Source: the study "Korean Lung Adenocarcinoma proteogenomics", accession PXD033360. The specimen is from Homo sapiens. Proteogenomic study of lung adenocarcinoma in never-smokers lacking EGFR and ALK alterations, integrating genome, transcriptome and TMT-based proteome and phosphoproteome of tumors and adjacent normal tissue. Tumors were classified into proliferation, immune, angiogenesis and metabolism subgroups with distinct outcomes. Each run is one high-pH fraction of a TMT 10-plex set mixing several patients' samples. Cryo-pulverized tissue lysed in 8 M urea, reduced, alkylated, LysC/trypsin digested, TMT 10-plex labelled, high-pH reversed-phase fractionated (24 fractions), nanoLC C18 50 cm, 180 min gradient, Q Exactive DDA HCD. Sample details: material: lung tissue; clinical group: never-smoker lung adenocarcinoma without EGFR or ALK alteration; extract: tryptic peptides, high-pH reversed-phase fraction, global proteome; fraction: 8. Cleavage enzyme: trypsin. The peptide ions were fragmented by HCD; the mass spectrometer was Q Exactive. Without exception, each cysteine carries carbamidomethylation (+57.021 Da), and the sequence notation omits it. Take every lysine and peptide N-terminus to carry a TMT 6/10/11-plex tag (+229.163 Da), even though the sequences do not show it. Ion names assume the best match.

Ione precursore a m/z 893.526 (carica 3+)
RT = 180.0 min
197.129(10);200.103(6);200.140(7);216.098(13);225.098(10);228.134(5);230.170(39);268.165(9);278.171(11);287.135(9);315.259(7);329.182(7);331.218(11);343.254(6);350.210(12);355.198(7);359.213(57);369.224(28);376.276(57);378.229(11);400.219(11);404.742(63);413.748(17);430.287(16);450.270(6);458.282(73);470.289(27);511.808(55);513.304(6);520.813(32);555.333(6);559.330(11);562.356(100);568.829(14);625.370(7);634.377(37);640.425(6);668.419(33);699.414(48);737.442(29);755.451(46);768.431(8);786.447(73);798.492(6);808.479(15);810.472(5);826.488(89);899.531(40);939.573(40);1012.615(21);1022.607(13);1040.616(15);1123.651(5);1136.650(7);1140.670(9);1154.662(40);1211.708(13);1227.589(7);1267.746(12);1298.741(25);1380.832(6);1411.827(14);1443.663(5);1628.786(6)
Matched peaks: 376.276: y1; 562.356: y2; 699.414: y3; 350.210: y3²⁺; 786.447: y4; 899.531: y5; 450.270: y5²⁺; 1012.615: y6; 1140.670: y7; 1211.708: y8; 1298.741: y9; 1411.827: y10; 359.213: b1; 458.282: b2; 555.333: b3; 668.419: b4; 755.451: b5; 826.488: b6; 939.573: b7; 1040.616: b8; 1154.662: b9; 1267.746: b10; 1380.832: b11; 768.431: y4-H2O; 1123.651: y7-NH3; 737.442: b5-H2O; 808.479: b6-H2O; 1022.607: b8-H2O; 1136.650: b9-H2O; 331.218: a1; 430.287: a2; 640.425: a4; 798.492: a6; 197.129: int(VP); 200.103: int(AQ); 200.140: int(NI-CO); 216.098: int(TN); 225.098: int(SH); 228.134: int(NI); 287.135: int(SAQ); 329.182: int(LTN); 400.219: int(ALTN); 230.170: whole tag
Putative peptide: EVPLSALTNILSAQLISHWK - 0.99
Bond coverage: 19 of 19
Observed mass: 2677.556 Da